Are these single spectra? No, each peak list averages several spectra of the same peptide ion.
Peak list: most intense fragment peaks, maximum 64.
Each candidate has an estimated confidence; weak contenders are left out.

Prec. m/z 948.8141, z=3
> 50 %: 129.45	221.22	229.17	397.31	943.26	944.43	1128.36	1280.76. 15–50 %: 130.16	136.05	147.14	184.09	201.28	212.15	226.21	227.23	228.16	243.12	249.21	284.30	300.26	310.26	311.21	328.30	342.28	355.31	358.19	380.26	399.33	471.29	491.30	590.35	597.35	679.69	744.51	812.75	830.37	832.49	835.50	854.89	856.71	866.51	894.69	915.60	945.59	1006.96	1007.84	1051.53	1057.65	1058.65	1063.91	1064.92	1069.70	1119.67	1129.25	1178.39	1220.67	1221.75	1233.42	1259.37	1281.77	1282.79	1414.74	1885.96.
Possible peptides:
1. TFNQVEIKPEMIGHYLAEFSISYK | 0.99
Modifications: none
Monoisotopic mass: 2843.4204 Da
Bonds covered: 15 of 23
Peak identities: y1-NH3 130.16 | imm Y 136.05 | y1 147.14 | a2 221.22 | b2 249.21 | y2 310.26 | y3-NH3 380.26 | y3 397.31 | b4 491.30 | b5 590.35 | y5 597.35 | y11++ 679.69 | y6 744.51 | y14++ 830.37 | b7 832.49 | y22+++ 866.51 | y15++ or b15++ 894.69 | y23+++ 915.60 | y17++ 1006.96 | y9 or b9 1057.65 | y18++ 1063.91 | y19++ 1128.36 | y10 1220.67 | y10 iso1 1221.75 | b22-H2O++ 1259.37 | y12 1414.74

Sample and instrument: The origin of the sample is Zea mays. Fragmented by HCD. The fragment scans are low resolution (about ±0.5 m/z).